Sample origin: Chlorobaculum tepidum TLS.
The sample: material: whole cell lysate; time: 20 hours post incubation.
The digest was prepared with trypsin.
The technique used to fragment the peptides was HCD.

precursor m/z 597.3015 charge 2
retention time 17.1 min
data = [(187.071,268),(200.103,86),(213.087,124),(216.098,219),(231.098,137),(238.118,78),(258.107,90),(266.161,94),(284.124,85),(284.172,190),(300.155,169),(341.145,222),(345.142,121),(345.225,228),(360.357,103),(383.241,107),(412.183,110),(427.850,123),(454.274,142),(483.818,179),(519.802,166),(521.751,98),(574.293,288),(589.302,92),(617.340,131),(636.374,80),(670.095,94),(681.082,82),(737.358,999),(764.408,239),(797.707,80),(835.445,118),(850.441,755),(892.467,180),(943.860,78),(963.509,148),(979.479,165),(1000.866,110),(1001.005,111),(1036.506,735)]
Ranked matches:
#1 ETAGAFYAVHK, 99%
Mods: none; Intensity explained: 28%; Bond coverage: 8 of 10; Source protein: Nucleoside diphosphate kinase (ndk, Q8KAZ6); Residues: 43-53; Residues whose order the peaks leave open: E1-T2, H10-K11
Peak identities:
200.103	internal AGA
213.087	b2-H2O
231.098	b2
266.161	y2-H2O
284.124	b3-H2O
284.172	y2
341.145	b4-H2O
383.241	y3
412.183	b5-H2O
454.274	y4
617.340	y5
764.408	y6
835.445	y7
892.467	y8
963.509	y9